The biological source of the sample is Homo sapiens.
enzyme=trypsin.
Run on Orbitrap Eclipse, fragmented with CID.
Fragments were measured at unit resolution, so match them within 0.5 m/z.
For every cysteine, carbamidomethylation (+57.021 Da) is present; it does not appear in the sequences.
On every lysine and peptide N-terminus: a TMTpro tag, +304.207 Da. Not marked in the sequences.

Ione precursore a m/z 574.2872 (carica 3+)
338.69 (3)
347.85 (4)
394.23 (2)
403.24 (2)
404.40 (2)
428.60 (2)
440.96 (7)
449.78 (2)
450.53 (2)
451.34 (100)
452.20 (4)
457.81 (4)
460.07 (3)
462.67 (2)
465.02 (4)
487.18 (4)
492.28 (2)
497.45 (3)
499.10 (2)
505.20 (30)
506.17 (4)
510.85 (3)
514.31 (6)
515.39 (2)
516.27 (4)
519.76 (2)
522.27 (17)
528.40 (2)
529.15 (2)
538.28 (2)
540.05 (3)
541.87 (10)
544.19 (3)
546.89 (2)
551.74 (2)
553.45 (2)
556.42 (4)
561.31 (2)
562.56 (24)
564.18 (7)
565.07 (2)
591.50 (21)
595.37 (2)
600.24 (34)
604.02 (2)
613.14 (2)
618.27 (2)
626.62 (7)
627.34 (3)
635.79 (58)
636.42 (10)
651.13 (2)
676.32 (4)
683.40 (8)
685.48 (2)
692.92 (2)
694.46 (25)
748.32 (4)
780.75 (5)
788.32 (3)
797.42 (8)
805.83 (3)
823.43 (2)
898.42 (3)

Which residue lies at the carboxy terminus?
Lysine, symbol K.

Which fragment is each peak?
m/z 451.34: y1
m/z 452.20: y1 isotope
m/z 505.20: b6-18^2+
m/z 519.76: y7^2+
m/z 522.27: y2
m/z 591.50: b8-18^2+
m/z 600.24: b8^2+
m/z 635.79: b9^2+
m/z 683.40: b3
m/z 694.46: y4
m/z 797.42: b4
m/z 823.43: y5
m/z 898.42: b5

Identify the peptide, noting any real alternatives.
#1 CSMNTEDGAK | 99%

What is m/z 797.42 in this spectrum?
The ion observed at m/z 797.42 is b4. It represents the first 4 residues (CSMN), charge 1+.

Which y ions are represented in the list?
y1, y2, y4, y5 and y7.

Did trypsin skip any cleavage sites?
None.